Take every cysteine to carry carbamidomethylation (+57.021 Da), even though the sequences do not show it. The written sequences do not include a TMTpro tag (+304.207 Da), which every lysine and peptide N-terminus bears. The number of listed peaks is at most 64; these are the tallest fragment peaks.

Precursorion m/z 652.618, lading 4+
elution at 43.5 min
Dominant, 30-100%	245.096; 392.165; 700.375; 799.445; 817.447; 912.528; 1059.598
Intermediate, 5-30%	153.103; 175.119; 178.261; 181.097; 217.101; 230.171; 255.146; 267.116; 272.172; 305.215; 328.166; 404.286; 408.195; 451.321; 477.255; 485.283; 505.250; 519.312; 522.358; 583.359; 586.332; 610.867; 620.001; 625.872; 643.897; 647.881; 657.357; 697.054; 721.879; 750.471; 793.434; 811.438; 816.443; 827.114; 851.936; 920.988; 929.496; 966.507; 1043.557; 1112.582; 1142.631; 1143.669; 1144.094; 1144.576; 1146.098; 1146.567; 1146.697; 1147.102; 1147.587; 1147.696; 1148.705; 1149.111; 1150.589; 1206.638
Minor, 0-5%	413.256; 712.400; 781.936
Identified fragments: 305.215: intact tag, 404.286: b1, 451.321: y1, 519.312: b2, 522.358: y2, 583.359: b5(2+), 620.001: b10(3+), 647.881: b6(2+), 657.357: y8(2+), 697.054: y12(3+), 712.400: b7(2+), 721.879: y9(2+), 750.471: y4, 781.936: b8-NH3(2+), 920.988: b10-NH3(2+), 929.496: b10(2+), 1043.557: b12(2+), 1147.696: b5-H2O, 1148.705: b5-H2O 13C
Interpretation: VDKVDEERYDVEAK (99%)
Elemental formula: C96[13C]21H190N22[15N]6O37
Calculated monoisotopic mass: 2606.4373 Da
Backbone bonds with an ion: 8 of 13
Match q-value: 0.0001
Protein: Troponin I, cardiac muscle (Tnni3, P48787)
Position in protein: 105-118
Species: Mus musculus

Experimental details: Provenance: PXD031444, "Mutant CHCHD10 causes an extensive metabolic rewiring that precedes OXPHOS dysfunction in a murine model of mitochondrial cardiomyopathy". In terms of species, the sample is from Mus musculus. The sample: material: heart. Digestion: trypsin. Instrument and fragmentation method: Orbitrap Fusion Lumos, HCD.